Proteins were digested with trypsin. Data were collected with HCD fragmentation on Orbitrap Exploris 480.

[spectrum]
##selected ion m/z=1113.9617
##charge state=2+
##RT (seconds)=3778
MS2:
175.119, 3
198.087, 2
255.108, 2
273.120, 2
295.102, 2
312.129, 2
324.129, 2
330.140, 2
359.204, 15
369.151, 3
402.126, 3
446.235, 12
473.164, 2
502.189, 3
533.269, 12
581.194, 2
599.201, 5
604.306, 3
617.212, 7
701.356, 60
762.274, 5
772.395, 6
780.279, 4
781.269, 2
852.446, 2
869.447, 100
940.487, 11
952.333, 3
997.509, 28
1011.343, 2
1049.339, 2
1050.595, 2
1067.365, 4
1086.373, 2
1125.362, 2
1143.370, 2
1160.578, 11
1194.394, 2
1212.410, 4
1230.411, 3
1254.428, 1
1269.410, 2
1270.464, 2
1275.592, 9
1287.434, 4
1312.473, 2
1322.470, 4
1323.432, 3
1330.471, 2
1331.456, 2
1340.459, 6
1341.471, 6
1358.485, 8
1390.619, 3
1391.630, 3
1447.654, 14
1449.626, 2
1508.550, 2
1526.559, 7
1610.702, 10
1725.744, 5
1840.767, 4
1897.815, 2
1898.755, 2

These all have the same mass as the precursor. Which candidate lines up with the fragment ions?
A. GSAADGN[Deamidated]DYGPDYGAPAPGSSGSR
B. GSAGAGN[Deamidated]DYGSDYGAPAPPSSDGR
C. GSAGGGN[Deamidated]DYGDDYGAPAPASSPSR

C.

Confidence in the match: 99%
Annotated peaks: 869.447: y9, 701.356: y7, 997.509: y11, 359.204: y3, 1447.654: y15, 533.269: y5, 446.235: y4, 1160.578: y12, 940.487: y10, 1610.702: y16, 1275.592: y13, 1358.485: b15, 1526.559: b17, 617.212: b8, 1341.471: b15-NH3, 1340.459: b15-H2O, 772.395: y8, 599.201: b8-H2O, 762.274: b9-H2O, 1725.744: y17, 1212.410: b13-H2O, 1840.767: y18, 780.279: b9, 1067.365: b12, 1287.434: b14, 952.333: b11, 604.306: y6, 369.151: b6-H2O, 175.119: y1, 1391.630: y14 isotope, 502.189: b7, 1230.411: b13, 1390.619: y14, 1508.550: b17-H2O, 1049.339: b12-H2O, 330.140: b5, 198.087: b3-H2O, 1897.815: y19, 1269.410: b14-H2O, 255.108: b4-H2O, 312.129: b5-H2O, 273.120: b4